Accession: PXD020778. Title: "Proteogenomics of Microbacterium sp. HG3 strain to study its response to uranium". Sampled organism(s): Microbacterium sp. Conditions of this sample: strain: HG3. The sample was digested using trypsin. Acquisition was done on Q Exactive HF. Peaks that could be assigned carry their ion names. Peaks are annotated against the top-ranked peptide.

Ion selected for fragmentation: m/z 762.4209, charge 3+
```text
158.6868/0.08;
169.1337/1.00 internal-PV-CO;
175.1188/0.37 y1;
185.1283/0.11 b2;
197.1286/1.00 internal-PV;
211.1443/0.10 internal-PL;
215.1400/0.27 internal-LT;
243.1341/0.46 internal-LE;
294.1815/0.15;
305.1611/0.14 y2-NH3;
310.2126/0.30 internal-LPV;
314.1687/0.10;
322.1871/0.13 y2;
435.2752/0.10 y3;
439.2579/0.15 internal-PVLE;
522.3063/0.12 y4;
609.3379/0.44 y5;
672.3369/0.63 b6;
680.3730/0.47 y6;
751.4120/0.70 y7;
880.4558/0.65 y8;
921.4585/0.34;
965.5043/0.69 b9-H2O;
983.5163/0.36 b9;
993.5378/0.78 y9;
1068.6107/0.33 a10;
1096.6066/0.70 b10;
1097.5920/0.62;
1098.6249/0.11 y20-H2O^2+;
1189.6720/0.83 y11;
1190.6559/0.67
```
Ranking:
  ALDRTDPLTLPVLEAASSLFR (very strong, 99%)
Modified residues: none
Molecular formula: C102H169N27O32
Monoisotopic mass: 2284.2427 Da
Error: -0.8 ppm
Share of listed intensity explained: 85%
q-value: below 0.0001
Neutral mass: 2284.241 Da
Order not fixed by the main ion series: A1-L2, D3-D6, P7-T9, P11-V12